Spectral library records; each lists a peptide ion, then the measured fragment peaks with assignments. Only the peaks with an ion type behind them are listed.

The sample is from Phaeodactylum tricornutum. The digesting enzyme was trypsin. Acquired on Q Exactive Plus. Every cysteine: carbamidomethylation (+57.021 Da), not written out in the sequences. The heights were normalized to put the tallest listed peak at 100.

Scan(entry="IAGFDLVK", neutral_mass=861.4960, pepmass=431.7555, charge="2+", MZ=np.array([72.081, 84.081, 86.097, 88.039, 120.080, 129.102, 130.086, 147.112, 157.133, 177.101, 185.127, 201.122, 205.096, 229.118, 246.180, 320.122, 359.265, 391.159, 476.248, 504.240, 678.379, 749.415]), rel_int=np.array([8, 5, 100, 2, 13, 5, 3, 6, 11, 2, 5, 2, 2, 2, 3, 9, 2, 3, 3, 2, 3, 4]), ion=["Imm-V", "Imm-K-NH3", "Imm-L/I", "Imm-D", "Imm-F", "y1-H2O", "y1-NH3", "y1", "a2", "int GF-CO", "b2", "int DL-CO", "int GF", "int DL", "y2", "int GFD", "y3", "int AGFD", "a5", "b5", "y6", "y7"])
P(correct): 98%

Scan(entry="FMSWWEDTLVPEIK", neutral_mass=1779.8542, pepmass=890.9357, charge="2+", MZ=np.array([246.123, 251.121, 260.195, 274.119, 279.115, 348.138, 366.146, 486.290, 534.212, 585.362, 914.511, 915.510, 1043.567, 1229.639, 1502.740]), rel_int=np.array([5, 29, 19, 7, 18, 6, 6, 100, 7, 11, 6, 6, 32, 33, 19]), ion=["int SW-CO", "a2", "y2", "int SW", "b2", "b3-H2O", "b3", "y4", "b4-H2O", "y5", "y8", "y8+i", "y9", "y10", "y12"])
P(correct): 99%

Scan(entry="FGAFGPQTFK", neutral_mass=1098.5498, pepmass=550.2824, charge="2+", MZ=np.array([84.045, 84.081, 101.071, 120.081, 129.102, 130.086, 147.112, 177.102, 205.096, 226.118, 276.133, 283.139, 294.180, 395.231, 620.337, 677.360, 824.426, 895.471, 952.484]), rel_int=np.array([10, 20, 10, 100, 24, 6, 13, 14, 48, 7, 15, 4, 7, 8, 8, 18, 11, 5, 8]), ion=["Imm-Q-NH3", "Imm-K-NH3", "Imm-Q", "Imm-F", "y1-H2O", "y1-NH3", "y1", "a2", "b2", "int PQ", "b3", "int GPQ", "y2", "y3", "y5", "y6", "y7", "y8", "y9"])
P(correct): 99%

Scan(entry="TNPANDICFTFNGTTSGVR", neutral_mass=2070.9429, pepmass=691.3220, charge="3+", MZ=np.array([169.096, 175.118, 216.097, 221.127, 249.122, 283.139, 398.165, 418.239, 511.248, 519.287, 585.280, 613.255, 620.334, 677.355, 709.314, 773.386, 774.376, 791.397, 921.442, 938.466, 1022.491, 1039.515, 1186.582, 1346.612]), rel_int=np.array([17, 53, 58, 25, 15, 28, 80, 21, 24, 42, 15, 15, 28, 88, 14, 15, 23, 100, 27, 67, 20, 35, 22, 20]), ion=["int PA", "y1", "b2", "int FT-CO", "int FT", "int NPA", "int PAND", "y4", "int PANDI", "y5", "y11-NH3^2", "b6", "y6", "y7", "b7-NH3", "y8-H2O", "y8-NH3", "y8", "y9-NH3", "y9", "y10-NH3", "y10", "y11", "y12"])
P(correct): 99%